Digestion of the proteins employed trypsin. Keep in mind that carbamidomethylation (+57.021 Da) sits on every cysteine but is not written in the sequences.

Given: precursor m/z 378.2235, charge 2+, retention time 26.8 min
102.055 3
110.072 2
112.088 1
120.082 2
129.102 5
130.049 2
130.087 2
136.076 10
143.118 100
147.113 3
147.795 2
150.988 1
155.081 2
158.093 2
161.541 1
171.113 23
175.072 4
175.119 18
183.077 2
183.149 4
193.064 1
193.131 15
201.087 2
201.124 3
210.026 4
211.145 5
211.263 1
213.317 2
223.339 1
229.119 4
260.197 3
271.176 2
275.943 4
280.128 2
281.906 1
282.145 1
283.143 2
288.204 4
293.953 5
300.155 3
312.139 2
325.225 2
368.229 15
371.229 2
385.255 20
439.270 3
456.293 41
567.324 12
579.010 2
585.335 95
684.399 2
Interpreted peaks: 102.055 E immonium, 112.088 R-NH3 immonium, 143.118 a2, 158.093 y1-NH3, 171.113 b2, 175.119 y1, 183.077 internal EA-H2O, 183.149 internal PL-CO, 201.087 internal EA, 201.124 internal VE-CO, 211.145 internal PL, 229.119 internal VE, 271.176 y2-NH3, 282.145 b3-H2O, 288.204 y2, 300.155 b3, 368.229 y3-NH3, 385.255 y3, 439.270 y4-NH3, 456.293 y4, 567.324 y5-H2O, 585.335 y5, 684.399 y6
Best match: AVEAPLR
Probability correct: 99%
Mods: none | Molecular formula: C33H58N10O10 | Precursor mass error: -1.7 ppm | Matched intensity: 81% | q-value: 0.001 | Order not fixed by the main ion series: none